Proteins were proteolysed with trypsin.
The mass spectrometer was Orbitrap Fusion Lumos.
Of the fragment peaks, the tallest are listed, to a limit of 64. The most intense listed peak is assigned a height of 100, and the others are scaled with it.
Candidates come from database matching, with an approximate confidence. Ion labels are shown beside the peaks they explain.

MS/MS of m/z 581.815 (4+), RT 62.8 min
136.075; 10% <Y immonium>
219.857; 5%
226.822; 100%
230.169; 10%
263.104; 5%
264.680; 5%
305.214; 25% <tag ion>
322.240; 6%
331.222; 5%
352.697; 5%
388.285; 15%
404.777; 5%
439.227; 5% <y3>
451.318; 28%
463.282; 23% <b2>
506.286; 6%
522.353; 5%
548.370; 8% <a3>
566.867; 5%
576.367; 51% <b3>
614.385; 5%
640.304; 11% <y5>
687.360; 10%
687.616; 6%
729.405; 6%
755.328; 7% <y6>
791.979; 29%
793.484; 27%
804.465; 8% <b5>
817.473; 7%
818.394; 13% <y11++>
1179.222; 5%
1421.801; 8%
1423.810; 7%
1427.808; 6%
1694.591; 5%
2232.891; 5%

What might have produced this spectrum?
{"(tmtpro)-GTLIDGK(tmtpro)EFDNSYTR": "99%"}